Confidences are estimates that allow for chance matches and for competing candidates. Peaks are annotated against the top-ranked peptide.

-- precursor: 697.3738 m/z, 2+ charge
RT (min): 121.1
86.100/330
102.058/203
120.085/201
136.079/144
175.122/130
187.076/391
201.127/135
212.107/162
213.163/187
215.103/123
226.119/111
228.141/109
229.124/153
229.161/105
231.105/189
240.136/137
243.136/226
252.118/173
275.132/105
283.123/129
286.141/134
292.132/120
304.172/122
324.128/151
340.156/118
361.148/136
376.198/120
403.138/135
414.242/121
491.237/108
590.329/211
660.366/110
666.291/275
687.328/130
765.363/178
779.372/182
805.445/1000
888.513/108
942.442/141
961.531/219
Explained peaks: 86.10 (Imm-L/I), 102.06 (a1), 120.09 (Imm-F), 175.12 (y1), 187.08 (b2), 286.14 (b3), 304.17 (int GVF), 491.24 (y3-NH3), 805.45 (y6), 961.53 (y8)
Sequence: EGVFGVPSLFWR (confidence 90%)
Mods: none
Chemical formula: C68H96N16O16
Theoretical neutral mass: 1392.7190 Da
Matched intensity: 39%
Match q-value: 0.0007
Neutral mass: 1392.733 Da

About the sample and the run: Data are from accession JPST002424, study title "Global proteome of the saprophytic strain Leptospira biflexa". The study catalogues the global proteome of the saprophytic spirochete Leptospira biflexa serovar Patoc strain Patoc 1 (Paris). It compares the proteome with that of pathogenic Leptospira interrogans by orthology analysis. The runs are gel sections of SDS-PAGE lanes of L. biflexa protein samples. Protein cleavage by trypsin. Recorded on Q Exactive.